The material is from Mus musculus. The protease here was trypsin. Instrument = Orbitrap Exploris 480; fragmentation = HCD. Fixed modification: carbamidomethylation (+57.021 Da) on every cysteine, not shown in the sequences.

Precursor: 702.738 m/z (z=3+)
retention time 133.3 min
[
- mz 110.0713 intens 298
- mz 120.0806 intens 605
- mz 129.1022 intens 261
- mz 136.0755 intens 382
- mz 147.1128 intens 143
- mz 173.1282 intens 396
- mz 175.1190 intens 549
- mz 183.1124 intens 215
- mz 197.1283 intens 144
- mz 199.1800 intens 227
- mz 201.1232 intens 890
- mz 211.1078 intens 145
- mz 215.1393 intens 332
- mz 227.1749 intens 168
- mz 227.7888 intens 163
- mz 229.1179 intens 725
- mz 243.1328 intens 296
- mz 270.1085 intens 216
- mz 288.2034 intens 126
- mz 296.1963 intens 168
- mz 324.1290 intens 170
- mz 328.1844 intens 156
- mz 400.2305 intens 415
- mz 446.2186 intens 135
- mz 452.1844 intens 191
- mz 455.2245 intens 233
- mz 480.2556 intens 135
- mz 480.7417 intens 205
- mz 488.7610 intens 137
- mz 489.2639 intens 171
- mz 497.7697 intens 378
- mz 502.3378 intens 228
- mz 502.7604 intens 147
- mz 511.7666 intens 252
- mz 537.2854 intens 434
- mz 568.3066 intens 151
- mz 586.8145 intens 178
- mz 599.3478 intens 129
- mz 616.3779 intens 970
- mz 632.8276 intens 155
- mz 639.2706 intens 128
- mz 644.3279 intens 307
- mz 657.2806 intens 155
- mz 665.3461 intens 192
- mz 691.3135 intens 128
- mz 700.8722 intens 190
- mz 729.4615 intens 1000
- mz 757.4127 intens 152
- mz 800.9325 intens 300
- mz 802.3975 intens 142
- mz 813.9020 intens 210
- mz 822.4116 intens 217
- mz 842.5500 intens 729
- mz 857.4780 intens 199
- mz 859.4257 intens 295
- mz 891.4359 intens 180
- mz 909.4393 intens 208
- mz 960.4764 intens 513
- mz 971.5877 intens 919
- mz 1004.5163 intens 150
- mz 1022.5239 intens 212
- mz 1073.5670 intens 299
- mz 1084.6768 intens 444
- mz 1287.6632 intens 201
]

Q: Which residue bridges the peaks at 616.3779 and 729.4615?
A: Gap of 113.0836 observed, consistent with residue mass 113.0841 for leucine or isoleucine (L/I).

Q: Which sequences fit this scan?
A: GEHQKELSILELLNTLLR
Probability correct: 0.99

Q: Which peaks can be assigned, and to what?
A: 729.4615: y6 | 616.3779: y5 | 971.5877: y8 | 201.1232: int(LS) | 842.5500: y7 | 175.1190: y1 | 1084.6768: y9 | 173.1282: int(LS-CO) | 215.1393: int(TL) | 110.0713: imm(H) | 243.1328: int(EL) | 511.7666: b9^2+ | 455.2245: b8^2+ | 502.3378: y4 | 199.1800: int(IL-CO) | 822.4116: b7 | 183.1124: int(LS-H2O) | 1022.5239: b9 | 909.4393: b8 | 452.1844: b4 | 891.4359: b8-H2O | 324.1290: b3 | 227.1749: int(IL) | 632.8276: b11^2+ | 568.3066: b10^2+ | 1004.5163: b9-H2O | 502.7604: b9-H2O^2+ | 197.1283: int(TL-H2O) | 446.2186: b8-H2O^2+ | 599.3478: y5-NH3 | 691.3135: b6-H2O | 288.2034: y2

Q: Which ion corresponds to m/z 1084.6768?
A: The annotation at m/z 1084.6768 is y9, which stands for the last 9 residues (LELLNTLLR), charge 1+.